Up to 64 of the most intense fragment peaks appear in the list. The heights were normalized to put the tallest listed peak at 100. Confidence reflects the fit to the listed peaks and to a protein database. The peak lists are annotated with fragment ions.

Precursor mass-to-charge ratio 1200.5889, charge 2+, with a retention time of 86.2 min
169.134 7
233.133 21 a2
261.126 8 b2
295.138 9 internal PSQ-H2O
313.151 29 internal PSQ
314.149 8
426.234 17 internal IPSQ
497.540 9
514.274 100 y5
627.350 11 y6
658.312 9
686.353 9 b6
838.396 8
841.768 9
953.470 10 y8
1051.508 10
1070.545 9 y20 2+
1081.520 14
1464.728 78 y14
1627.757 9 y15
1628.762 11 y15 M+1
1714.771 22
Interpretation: M(+15.99)IPSQISYPASQGAYYIPGQGR
Confidence in the match: probable, 90%
Competing matches: n/a
Modifications: oxidation on M1; Elemental formula: C107H162N28O33S; Error: +2.2 ppm; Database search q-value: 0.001; Source protein: Eukaryotic translation initiation factor 4 gamma 1 (EIF4G1, Q04637); Organism: Homo sapiens; Order not shown by the fragments: M1-I2, P3-I6, P9-A14, P18-R22

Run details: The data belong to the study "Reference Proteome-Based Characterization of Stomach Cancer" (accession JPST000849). organism=Homo sapiens. Recorded for this sample: strain: SNU-1; material: cells; health: stomach cancer; fraction: fraction 7. Enzymatic digestion was performed using trypsin. Spectra were acquired by HCD fragmentation; the instrument was Q Exactive.